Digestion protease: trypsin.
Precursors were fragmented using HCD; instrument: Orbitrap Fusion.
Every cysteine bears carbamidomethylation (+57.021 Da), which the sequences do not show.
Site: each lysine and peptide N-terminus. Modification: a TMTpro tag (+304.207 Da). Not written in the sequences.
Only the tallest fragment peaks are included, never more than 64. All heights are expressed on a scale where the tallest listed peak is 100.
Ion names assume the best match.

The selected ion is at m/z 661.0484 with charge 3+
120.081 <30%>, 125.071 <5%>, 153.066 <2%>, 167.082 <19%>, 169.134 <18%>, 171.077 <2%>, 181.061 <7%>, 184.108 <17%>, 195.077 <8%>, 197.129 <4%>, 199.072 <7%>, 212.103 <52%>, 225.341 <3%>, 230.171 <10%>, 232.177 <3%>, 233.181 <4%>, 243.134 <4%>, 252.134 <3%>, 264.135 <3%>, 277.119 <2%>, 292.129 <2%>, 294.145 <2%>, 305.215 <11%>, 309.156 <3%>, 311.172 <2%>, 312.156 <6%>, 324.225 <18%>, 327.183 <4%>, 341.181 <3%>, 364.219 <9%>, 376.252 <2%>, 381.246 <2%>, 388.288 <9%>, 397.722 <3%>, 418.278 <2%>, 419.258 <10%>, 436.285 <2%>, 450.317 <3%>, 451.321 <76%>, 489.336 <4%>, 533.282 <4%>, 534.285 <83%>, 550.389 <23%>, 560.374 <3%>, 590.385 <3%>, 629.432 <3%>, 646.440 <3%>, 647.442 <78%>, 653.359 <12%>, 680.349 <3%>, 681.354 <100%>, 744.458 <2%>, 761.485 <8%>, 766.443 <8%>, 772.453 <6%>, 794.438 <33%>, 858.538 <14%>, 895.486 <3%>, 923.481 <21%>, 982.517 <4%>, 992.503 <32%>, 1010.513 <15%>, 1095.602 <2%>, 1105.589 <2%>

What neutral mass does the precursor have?
Neutral mass = 3 × (m/z − 1.00728) = 1980.123 Da.

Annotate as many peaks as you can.
681.354 -> b3, 534.285 -> b2, 647.442 -> y3, 451.321 -> y1, 212.103 -> int. PN, 794.438 -> b4, 992.503 -> b6-H2O, 120.081 -> immonium F, 550.389 -> y2, 923.481 -> b5, 324.225 -> y3²⁺, 169.134 -> int. PV-CO, 184.108 -> int. PN-CO, 1010.513 -> b6, 858.538 -> y5, 653.359 -> a3, 305.215 -> tag ion, 419.258 -> b1, 766.443 -> a4, 761.485 -> y4, 982.517 -> a6, 243.134 -> int. IE, 197.129 -> int. PV, 309.156 -> int. PNP, 629.432 -> y3-H2O, 895.486 -> a5, 1105.589 -> b7-H2O, 744.458 -> y4-NH3, 311.172 -> int. NPV, 381.246 -> y4²⁺

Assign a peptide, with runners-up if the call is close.
NDFIESLPNPVK
Posterior probability: 0.99

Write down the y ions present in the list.
y1, y2, y3, y4 and y5.